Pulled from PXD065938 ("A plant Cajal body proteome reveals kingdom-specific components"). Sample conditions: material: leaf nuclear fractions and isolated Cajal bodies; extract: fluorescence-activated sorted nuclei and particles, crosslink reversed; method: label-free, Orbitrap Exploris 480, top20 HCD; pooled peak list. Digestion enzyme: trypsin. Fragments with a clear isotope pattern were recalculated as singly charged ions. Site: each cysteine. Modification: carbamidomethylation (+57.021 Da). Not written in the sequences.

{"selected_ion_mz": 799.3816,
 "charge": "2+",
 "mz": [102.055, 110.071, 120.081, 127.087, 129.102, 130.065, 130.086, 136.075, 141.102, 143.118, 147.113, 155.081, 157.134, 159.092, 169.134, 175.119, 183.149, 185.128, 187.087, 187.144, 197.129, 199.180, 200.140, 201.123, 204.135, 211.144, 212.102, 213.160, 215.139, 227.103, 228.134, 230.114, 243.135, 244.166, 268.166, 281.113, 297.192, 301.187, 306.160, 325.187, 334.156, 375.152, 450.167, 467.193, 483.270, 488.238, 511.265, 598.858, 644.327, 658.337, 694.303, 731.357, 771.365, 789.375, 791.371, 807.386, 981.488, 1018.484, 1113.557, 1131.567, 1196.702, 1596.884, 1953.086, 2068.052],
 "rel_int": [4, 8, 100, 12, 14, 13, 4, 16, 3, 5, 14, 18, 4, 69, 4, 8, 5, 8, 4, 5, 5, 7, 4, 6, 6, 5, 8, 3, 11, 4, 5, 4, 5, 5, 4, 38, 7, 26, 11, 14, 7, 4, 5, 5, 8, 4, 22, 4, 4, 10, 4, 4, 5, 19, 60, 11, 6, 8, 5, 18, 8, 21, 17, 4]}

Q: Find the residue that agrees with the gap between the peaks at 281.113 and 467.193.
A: Gap of 186.080 observed, consistent with residue mass 186.079 for tryptophan (W).

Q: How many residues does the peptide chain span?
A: It contains 15 residues.

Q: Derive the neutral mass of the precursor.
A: M = (m/z − 1.00728) × 2 = 1596.749 Da.

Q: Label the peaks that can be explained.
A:
y2: 281.11
y3: 467.19
y7: 791.37
b2: 215.14
b5: 488.24
b7: 644.33
b8: 807.39
b11: 1018.48
b12: 1131.57
b2-H2O: 197.13
b8-H2O: 789.38
b12-H2O: 1113.56
a2: 187.14
a3: 244.17
PG-CO internal: 127.09
PG internal: 155.08
PGG internal: 212.10
GGL internal: 228.13
WF-CO internal: 306.16
PGGL internal: 325.19
WF internal: 334.16
TGTD internal: 375.15
PGGLW internal: 511.27
PGGLWF internal: 658.34
imm(F): 120.08
imm(Y): 136.08
imm(W): 159.09

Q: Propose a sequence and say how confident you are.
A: LTGTDVGYPGGLWFD (0.99)

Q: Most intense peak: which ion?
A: The annotation at m/z 120.081 is imm(F), which stands for the immonium ion of phenylalanine.